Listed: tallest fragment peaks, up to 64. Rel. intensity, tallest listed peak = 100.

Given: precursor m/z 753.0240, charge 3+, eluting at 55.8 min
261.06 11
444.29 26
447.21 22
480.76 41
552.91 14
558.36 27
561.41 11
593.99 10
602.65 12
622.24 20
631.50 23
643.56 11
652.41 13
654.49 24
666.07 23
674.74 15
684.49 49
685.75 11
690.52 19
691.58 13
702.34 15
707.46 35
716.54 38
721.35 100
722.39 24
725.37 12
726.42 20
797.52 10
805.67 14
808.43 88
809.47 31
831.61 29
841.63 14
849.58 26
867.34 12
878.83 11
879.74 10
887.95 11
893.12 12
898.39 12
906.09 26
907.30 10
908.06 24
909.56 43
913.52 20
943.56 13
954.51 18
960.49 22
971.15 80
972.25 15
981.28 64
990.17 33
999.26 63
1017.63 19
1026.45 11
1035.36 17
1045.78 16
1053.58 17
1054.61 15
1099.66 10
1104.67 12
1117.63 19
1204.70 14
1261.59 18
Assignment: MEWIGHISYSGSTSYNPSLK
Confidence in the match: secure
Also possible: none close
Modified residues: none | Formula: C101H149N25O32S | Precursor mass error: -0.9 ppm | Intensity explained: 47% | Bonds covered: 13 of 19 | Species: Rattus norvegicus | Neutral mass: 2256.050 Da | Order not fixed by the main ion series: M1-E2, G5-I7, P17-K20
Assignments:
261.06 11 b2
444.29 26 y4
447.21 22 b3
480.76 41 unassigned
552.91 14 unassigned
558.36 27 y5
561.41 11 unassigned
593.99 10 b10-H2O^2
602.65 12 unassigned
622.24 20 unassigned
631.50 23 b11^2
643.56 11 unassigned
652.41 13 y12^2
654.49 24 unassigned
666.07 23 unassigned
674.74 15 b12^2
684.49 49 unassigned
685.75 11 unassigned
690.52 19 unassigned
691.58 13 unassigned
702.34 15 unassigned
707.46 35 unassigned
716.54 38 b13-H2O^2
721.35 100 y6
722.39 24 y6 iso1
725.37 12 b13^2
726.42 20 unassigned
797.52 10 unassigned
805.67 14 unassigned
808.43 88 y7
809.47 31 y7 iso1
831.61 29 unassigned
841.63 14 b15-H2O^2
849.58 26 y16^2
867.34 12 b7
878.83 11 unassigned
879.74 10 unassigned
887.95 11 unassigned
893.12 12 unassigned
898.39 12 b16-H2O^2
906.09 26 y17^2
907.30 10 unassigned
908.06 24 unassigned
909.56 43 y8
913.52 20 unassigned
943.56 13 unassigned
954.51 18 b8
960.49 22 unassigned
971.15 80 unassigned
972.25 15 unassigned
981.28 64 unassigned
990.17 33 unassigned
999.26 63 y18^2
1017.63 19 unassigned
1026.45 11 unassigned
1035.36 17 unassigned
1045.78 16 unassigned
1053.58 17 y10
1054.61 15 unassigned
1099.66 10 unassigned
1104.67 12 unassigned
1117.63 19 b9
1204.70 14 b10
1261.59 18 b11

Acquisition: Species listed for the study: Mus musculus and Rattus norvegicus. Digestion protease: trypsin. Fragmentation method: CID. Fragments were measured at unit resolution, so match them within 0.5 m/z.